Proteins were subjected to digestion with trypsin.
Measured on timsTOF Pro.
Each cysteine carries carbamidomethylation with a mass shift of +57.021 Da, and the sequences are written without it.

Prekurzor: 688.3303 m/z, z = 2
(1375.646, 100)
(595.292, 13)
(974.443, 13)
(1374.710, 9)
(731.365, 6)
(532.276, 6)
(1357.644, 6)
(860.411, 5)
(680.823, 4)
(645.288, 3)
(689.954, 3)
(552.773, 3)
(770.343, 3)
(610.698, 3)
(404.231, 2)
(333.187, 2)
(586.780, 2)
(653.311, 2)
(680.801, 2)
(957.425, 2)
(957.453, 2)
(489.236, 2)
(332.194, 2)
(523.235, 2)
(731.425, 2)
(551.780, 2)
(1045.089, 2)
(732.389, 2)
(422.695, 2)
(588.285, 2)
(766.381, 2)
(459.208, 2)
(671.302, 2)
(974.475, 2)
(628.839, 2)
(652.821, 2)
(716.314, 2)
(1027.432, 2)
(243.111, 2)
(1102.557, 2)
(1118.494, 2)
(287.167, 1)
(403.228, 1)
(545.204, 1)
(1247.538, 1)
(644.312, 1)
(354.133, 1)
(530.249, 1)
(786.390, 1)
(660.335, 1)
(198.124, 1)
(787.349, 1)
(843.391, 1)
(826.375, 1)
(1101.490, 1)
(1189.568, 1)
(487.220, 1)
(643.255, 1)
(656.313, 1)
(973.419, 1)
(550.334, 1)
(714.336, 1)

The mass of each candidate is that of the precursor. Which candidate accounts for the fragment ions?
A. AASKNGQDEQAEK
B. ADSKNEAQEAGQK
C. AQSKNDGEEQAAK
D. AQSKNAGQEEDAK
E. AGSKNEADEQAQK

Answer: B, ADSKNEAQEAGQK.

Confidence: secure
What each peak is:
* 332.19 = y3
* 403.23 = y4
* 422.70 = b8^2
* 487.22 = b9^2
* 532.28 = y5
* 551.78 = y10^2
* 586.78 = y11-17^2
* 595.29 = y11^2
* 645.29 = b6
* 660.34 = y6
* 714.34 = y7-17
* 716.31 = b7
* 731.37 = y7
* 826.38 = b8-18
* 843.39 = y8-17
* 860.41 = y8
* 957.43 = y9-17
* 973.42 = b9
* 974.44 = y9
* 1027.43 = b10-17
* 1101.49 = b11
* 1102.56 = y10
* 1189.57 = y11
* 1375.65 = precursor